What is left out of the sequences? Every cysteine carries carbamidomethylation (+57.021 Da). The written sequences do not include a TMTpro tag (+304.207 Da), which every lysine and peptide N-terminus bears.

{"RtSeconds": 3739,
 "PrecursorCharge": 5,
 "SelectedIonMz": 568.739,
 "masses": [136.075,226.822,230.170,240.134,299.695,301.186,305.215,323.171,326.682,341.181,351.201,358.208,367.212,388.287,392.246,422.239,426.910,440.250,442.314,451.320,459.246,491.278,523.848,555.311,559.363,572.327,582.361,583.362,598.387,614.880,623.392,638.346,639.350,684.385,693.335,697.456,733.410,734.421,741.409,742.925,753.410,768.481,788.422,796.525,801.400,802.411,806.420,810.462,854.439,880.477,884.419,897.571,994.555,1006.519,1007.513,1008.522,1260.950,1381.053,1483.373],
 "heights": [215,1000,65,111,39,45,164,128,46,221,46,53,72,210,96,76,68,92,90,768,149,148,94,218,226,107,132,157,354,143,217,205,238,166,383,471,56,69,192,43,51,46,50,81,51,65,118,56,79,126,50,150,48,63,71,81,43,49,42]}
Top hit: SADDLEKNIQAYKK
Confidence in the match: confident, 99%
Molecular formula: C102[13C]28H215N23[15N]8O37 | Calculated mass: 2838.6597 Da | Protein: Putative actin-binding protein (Bd0697, Q6MPZ1) | Order taken from the database: A2-D4, E6-K7
Assignments: 136.075 [Y immonium], 305.215 [whole tag], 392.246 [b1], 442.314 [y2^2], 451.320 [y1], 523.848 [y3^2], 559.363 [y4^2], 614.880 [y5-NH3^2], 623.392 [y5^2], 684.385 [b7^2], 693.335 [b4], 741.409 [b8^2], 806.420 [b5]

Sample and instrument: The analysed material came from Bdellovibrio bacteriovorus HD100. Conditions of this sample: strain: HD100 and K-12 MG1655; material: cell pellet; genotype: wild type; medium: Ca/HEPES buffer. Digestion was done with trypsin. Acquired on Orbitrap Fusion Lumos.